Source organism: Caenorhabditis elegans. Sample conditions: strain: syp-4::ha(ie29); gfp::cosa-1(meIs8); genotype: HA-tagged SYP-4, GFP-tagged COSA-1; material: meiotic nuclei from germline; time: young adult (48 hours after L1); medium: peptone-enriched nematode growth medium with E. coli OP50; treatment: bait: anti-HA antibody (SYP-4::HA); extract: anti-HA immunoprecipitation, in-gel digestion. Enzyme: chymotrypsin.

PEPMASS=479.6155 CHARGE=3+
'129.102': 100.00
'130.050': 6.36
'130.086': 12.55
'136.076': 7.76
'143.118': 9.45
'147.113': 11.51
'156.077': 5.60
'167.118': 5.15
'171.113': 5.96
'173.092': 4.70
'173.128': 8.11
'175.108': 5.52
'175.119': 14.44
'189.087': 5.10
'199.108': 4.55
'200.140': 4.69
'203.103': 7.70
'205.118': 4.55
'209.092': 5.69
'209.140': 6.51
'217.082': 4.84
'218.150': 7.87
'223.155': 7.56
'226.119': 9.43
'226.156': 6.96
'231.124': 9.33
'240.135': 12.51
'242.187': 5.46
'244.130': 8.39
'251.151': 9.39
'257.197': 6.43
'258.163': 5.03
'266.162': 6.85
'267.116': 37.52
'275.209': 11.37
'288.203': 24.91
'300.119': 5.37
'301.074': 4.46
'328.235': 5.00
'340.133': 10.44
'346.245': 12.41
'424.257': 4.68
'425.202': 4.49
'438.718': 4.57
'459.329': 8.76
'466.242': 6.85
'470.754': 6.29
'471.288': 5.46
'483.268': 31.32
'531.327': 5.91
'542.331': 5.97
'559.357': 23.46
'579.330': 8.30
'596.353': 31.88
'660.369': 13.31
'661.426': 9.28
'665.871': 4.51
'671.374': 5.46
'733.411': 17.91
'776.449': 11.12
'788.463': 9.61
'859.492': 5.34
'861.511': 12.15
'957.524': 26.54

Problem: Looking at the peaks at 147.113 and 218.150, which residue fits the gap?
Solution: Measured gap 71.037 versus residue mass 71.037: a match to alanine (A).

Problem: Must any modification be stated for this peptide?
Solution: None.

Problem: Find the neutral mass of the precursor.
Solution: Taking the proton mass 1.00728 off the m/z and then multiplying by 3 gives 1435.825 Da.

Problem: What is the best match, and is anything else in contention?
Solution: {"KKTTTTDTTIKAK": "secure, 99%"}

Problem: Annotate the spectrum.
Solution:
m/z 129.102: b2^2+
m/z 130.086: y1-NH3
m/z 147.113: y1
m/z 171.113: b3-NH3^2+
m/z 200.140: y2-H2O
m/z 218.150: y2
m/z 257.197: b2
m/z 328.235: y3-H2O
m/z 346.245: y3
m/z 459.329: y4
m/z 542.331: b5-H2O
m/z 661.426: y6
m/z 776.449: y7
m/z 859.492: y8-H2O

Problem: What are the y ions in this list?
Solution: y1, y2, y3, y4, y6 and y7.

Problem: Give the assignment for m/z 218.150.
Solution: m/z 218.150 corresponds to y2, i.e. the last 2 residues (AK), charge 1+.

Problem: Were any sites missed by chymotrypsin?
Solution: Missed sites: 0.